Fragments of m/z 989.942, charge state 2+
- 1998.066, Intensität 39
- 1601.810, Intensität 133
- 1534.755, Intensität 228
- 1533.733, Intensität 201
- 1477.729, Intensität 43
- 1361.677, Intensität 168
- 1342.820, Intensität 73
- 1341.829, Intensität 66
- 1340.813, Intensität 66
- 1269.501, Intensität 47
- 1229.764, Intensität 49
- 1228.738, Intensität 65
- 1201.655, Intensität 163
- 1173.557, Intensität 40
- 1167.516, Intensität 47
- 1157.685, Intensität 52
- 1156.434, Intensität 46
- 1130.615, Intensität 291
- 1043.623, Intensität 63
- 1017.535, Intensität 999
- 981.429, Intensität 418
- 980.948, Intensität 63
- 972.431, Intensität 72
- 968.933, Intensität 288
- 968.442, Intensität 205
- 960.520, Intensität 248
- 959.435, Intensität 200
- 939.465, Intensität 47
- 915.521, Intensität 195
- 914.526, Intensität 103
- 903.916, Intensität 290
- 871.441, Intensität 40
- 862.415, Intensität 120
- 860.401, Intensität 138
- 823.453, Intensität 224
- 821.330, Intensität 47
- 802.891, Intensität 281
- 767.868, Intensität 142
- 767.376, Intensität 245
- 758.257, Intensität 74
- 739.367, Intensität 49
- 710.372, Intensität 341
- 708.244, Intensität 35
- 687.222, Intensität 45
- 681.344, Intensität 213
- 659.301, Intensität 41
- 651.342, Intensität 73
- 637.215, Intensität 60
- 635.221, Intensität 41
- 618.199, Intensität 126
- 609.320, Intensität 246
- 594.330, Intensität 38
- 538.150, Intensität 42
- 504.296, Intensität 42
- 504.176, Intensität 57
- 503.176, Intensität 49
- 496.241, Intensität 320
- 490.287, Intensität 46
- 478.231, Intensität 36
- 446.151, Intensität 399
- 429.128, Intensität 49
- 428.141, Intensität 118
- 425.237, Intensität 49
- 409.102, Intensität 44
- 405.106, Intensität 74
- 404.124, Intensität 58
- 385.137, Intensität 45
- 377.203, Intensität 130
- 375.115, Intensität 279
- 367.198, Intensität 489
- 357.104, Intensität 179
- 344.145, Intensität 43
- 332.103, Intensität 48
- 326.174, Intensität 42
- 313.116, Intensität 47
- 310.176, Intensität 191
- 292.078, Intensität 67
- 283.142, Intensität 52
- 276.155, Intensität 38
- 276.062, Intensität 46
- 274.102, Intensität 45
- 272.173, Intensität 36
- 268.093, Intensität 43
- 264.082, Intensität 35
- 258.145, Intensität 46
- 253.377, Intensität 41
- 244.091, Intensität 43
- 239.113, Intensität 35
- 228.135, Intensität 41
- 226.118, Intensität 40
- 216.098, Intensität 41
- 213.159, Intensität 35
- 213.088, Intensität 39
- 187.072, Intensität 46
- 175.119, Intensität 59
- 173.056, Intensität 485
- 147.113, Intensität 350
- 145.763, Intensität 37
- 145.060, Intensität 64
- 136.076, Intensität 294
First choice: [+43.0058]-ESDAGDC[+57.0215]AIGHLTLEGYK (prob. 0.90)
Modifications: carbamylation on the N-terminus and carbamidomethylation on C7
Molecular formula: C82H127N23O32S
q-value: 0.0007
Source protein: Acid phosphatase (NEMVEDRAFT_v1g239170, A7RLP2)
Protein positions: 107-124
Neutral mass: 1977.869 Da
Order not fixed by the main ion series: none
Labelled peaks: 136.076 imm. Y; 145.060 a1; 147.113 y1; 173.056 b1; 187.072 internal-DA; 244.091 internal-DAG; 274.102 internal-SDA; 276.062 internal-DC[+57.0215]; 310.176 y2; 357.104 b3-H2O; 367.198 y3; 375.115 b3; 404.124 internal-AGDC[+57.0215]; 428.141 b4-H2O; 446.151 b4; 478.231 y4-H2O; 496.241 y4; 503.176 b5; 609.320 y5; 618.199 b6; 681.344 y12++; 710.372 y6; 767.376 y14++; 802.891 y15++; 823.453 y7; 860.401 y16++; 903.916 y17++; 960.520 y8; 980.948 precursor-H2O++; 981.429 precursor-NH3++; 1017.535 y9; 1130.615 y10; 1156.434 b11; 1201.655 y11; 1269.501 b12; 1361.677 y12; 1533.733 y14

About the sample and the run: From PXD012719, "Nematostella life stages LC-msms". The sample analysed here came from Nematostella vectensis. Protein digestion was performed with trypsin. How were the spectra acquired? On Q Exactive, using HCD.